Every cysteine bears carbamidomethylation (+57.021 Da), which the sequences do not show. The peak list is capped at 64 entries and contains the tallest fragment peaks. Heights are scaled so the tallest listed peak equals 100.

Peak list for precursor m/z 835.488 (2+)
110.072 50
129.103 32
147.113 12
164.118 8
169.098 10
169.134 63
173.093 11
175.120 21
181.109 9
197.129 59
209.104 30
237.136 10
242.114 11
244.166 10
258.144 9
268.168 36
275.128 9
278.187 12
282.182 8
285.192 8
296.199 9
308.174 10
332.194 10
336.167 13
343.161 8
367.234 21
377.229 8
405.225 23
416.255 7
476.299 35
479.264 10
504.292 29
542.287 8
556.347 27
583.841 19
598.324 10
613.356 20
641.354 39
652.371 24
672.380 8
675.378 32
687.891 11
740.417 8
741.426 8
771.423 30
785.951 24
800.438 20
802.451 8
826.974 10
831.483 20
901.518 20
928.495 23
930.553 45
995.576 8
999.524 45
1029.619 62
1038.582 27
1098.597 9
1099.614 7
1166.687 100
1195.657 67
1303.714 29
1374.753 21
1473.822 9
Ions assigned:
y10+ 1166.687
a2+ 169.134
y9+ 1029.619
b2+ 197.129
imm(H) 110.072
y8+ 930.553
b6+ 641.354
a5+ 476.299
y1-H2O+ 129.103
y6+ 675.378
internal AH 209.104
b5+ 504.292
y11+ 1303.714
y11++ 652.371
y14++ 785.951
internal PVAH 405.225
y12+ 1374.753
b4+ 367.234
y7+ 831.483
a6+ 613.356
y10++ 583.841
b3-H2O+ 278.187
y1+ 147.113
y12++ 687.891
y4+ 479.264
y3+ 332.194
internal HV 237.136
internal VAH 308.174
precursor-NH3++ 826.974
internal AH-CO 181.109
y2-NH3+ 258.144
y13+ 1473.822
b3+ 296.199
b9+ 995.576
internal PVAHH 542.287
b7+ 740.417
First choice: VPVAHHVVRPVFGQK [99%]
Elemental formula: C78H124N24O17; Source protein: Large ribosomal subunit protein mL46 (mrpl17, Q7S1Z3); Position in protein: 292-306; Protein's organism: Neurospora crassa; Neutral mass: 1668.961 Da; Residues whose order the peaks leave open: P10-V11, G13-Q14

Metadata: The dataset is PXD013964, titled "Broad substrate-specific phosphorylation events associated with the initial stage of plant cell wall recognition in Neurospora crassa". The material is from Neurospora crassa. Sample details: strain: FGSC 2489; genotype: wild type; medium: Vogel's salts, pre-grown on 2% sucrose; treatment: D-xylose; dose: 2 mM; time: 2 minute. Protease used: trypsin. The instrument used was Q Exactive.